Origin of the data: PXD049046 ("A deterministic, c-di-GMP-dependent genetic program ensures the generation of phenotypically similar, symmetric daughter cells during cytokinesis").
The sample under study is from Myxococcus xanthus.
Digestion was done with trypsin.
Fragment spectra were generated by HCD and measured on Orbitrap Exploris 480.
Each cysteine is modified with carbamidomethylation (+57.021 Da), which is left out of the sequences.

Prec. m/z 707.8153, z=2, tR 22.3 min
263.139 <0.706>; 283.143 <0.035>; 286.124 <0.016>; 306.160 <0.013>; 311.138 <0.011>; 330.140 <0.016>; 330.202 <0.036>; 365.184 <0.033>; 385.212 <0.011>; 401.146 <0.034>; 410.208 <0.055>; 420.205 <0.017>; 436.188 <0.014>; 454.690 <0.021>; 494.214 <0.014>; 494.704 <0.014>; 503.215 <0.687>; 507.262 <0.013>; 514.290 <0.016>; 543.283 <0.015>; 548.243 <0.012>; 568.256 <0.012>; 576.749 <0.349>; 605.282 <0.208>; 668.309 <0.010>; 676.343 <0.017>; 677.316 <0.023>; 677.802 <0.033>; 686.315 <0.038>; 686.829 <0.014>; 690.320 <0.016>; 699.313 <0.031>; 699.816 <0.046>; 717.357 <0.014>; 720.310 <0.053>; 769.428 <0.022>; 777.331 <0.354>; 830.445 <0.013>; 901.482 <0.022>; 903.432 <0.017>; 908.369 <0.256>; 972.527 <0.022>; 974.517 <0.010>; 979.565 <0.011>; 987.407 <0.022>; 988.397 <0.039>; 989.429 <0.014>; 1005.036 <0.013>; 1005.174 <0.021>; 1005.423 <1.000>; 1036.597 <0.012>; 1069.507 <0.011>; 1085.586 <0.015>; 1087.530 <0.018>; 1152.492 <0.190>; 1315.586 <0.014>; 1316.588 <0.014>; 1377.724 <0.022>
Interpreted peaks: y2 +MR = 306.160, y3 +N = 420.205, y5 +GQ = 605.282, y6 +D = 720.310, y7 +G = 777.331, y8 +M = 908.369, y8^2 = 454.690, y9 +P = 1005.423, y9^2 = 503.215, y10 +F = 1152.492, y10^2 = 576.749, b2 +VY = 263.139, b3 +F = 410.208, b4 +P = 507.262, y9-H2O = 987.407, y9-NH3 = 988.397, y9-H2O^2 = 494.214, y9-NH3^2 = 494.704, b6-H2O = 677.316, internal YF-CO = 283.143, internal PMG = 286.124, internal YF = 311.138, internal PMGD = 401.146
Candidate: VYFPMGDGQNMR (prob. 99%)
Modifications: none | Intensity explained: 86% | Backbone bonds with an ion: 8 of 11 | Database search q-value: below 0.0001 | Precursor neutral mass: 1413.616 Da